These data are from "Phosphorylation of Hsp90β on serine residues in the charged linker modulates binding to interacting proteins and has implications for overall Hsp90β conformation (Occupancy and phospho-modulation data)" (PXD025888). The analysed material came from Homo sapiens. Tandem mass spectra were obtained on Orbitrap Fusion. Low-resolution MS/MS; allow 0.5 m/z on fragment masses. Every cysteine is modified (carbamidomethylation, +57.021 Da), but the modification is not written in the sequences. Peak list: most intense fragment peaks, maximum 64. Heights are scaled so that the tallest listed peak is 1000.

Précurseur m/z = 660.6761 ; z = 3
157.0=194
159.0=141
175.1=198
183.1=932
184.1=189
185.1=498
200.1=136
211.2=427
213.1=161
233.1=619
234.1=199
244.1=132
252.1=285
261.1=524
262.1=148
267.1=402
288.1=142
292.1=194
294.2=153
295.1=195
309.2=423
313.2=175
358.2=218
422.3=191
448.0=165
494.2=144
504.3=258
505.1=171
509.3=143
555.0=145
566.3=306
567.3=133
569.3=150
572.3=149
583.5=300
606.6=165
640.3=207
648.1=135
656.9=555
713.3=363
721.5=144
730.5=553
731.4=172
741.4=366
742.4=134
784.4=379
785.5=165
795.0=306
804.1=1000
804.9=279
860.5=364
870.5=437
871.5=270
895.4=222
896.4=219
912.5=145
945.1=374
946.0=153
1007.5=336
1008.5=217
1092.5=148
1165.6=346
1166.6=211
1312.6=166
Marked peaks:
| m/z | ion |
|---|---|
| 233.1 | a2 |
| 252.1 | y2 |
| 261.1 | b2 |
| 292.1 | y3-NH3 |
| 309.2 | y3 |
| 422.3 | y4 |
| 504.3 | y9^2+ |
| 555.0 | y10^2+ |
| 569.3 | y5 |
| 583.5 | y11^2+ |
| 606.6 | y16^3+ |
| 640.3 | y6 |
| 656.9 | y12^2+ |
| 721.5 | y13-H2O^2+ |
| 730.5 | y13^2+ |
| 741.4 | y7 |
| 742.4 | y7 isotope |
| 804.1 | y14^2+ |
| 860.5 | y15^2+ |
| 870.5 | y8 |
| 871.5 | y8 isotope |
| 1007.5 | y9 |
| 1008.5 | y9 isotope |
| 1092.5 | b9-H2O |
| 1165.6 | y11 |
| 1166.6 | y11 isotope |
| 1312.6 | y12 |
Sequence: YPIFFFGTHETAFLGPK[Label:13C(6)15N(2)]
Estimated probability: 99%
Could also be: none found
Formula: C93[13C]6H134N18[15N]2O23; Error: -0.4 ppm; Intensity explained: 50%; Order taken from the database: P16-K17